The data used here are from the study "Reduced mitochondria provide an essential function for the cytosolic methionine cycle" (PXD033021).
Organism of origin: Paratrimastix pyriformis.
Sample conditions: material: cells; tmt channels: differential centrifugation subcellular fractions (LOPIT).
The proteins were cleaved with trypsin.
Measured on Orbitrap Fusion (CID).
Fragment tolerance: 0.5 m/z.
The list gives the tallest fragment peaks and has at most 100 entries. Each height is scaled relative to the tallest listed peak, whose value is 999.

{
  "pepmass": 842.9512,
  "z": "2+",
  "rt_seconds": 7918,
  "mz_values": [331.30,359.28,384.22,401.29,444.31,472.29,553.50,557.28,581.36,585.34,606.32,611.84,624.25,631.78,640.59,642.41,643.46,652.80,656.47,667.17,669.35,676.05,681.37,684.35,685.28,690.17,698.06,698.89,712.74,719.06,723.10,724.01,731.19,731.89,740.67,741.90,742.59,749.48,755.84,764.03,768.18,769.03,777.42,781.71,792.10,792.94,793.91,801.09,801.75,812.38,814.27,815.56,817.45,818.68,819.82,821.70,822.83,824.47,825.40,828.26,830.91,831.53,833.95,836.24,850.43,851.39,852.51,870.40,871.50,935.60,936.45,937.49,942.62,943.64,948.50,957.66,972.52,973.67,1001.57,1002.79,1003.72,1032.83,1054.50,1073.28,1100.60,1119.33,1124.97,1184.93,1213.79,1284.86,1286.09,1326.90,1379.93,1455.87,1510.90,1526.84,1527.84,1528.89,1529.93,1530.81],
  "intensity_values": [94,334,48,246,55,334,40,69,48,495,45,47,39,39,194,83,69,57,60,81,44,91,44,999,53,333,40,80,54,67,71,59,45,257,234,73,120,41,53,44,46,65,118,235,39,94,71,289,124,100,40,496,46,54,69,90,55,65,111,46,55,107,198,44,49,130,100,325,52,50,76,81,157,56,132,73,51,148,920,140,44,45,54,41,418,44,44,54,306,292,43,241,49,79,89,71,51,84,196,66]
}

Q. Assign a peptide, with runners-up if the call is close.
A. [TMT6plex]-ELLVMWPGEPER
Confidence: very high, 99%

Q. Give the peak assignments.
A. 331.30 [a1]; 359.28 [b1]; 384.22 [y3-NH3]; 401.29 [y3]; 444.31 [a2]; 472.29 [b2]; 585.34 [b3]; 656.47 [a4]; 684.35 [y6]; 685.28 [y6 13C]; 815.56 [b5]; 833.95 [precursor-H2O^2+]; 870.40 [y7]; 871.50 [y7 13C]; 973.67 [a6]; 1001.57 [y8]; 1100.60 [y9]; 1213.79 [y10]; 1284.86 [b9]; 1326.90 [y11]; 1510.90 [b11]

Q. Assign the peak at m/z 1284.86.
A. That's b9 at m/z 1284.86, in other words the first 9 residues (ELLVMWPGE), charge 1+.

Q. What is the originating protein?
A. E3 ubiquitin-protein ligase (PAPYR_2311, A0ABQ8UQ38), residues 505 to 516.